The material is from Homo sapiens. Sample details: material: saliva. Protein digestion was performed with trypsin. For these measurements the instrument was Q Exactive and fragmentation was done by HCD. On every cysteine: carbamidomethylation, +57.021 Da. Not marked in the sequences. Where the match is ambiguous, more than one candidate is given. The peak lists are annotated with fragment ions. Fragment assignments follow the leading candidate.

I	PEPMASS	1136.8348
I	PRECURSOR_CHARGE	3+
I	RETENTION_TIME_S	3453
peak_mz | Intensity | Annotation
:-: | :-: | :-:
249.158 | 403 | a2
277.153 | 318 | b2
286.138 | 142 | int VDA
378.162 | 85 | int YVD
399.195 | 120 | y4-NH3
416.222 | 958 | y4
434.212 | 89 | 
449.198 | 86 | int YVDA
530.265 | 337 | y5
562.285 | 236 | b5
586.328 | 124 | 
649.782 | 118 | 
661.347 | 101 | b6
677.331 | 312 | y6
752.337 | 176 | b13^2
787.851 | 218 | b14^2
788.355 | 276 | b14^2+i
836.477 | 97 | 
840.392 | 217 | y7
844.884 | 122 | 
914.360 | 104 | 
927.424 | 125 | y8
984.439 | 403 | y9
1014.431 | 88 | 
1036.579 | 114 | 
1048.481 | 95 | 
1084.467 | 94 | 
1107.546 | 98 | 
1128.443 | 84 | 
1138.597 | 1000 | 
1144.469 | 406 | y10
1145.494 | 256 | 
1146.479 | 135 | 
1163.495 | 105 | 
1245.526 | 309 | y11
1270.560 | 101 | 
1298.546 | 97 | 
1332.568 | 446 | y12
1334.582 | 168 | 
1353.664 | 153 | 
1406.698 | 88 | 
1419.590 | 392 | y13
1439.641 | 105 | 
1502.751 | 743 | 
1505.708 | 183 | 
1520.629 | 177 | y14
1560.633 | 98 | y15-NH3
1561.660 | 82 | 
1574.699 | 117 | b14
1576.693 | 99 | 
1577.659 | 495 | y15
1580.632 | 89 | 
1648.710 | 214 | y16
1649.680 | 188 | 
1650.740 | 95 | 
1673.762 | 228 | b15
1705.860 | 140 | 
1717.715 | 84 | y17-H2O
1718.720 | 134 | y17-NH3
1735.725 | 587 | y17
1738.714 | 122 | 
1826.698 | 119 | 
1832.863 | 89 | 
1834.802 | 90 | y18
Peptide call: IYVDAVINHM(ox)CGNAVSAGTSSTCGSYFNPGSR
P(correct): 98%
Molecular formula: C142H218N42O50S3 | Precursor error: -4.2 ppm | Explained intensity: 61% | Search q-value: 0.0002 | Stretches of unproven order: I1-Y2, V3-A5, I7-N13, P29-R32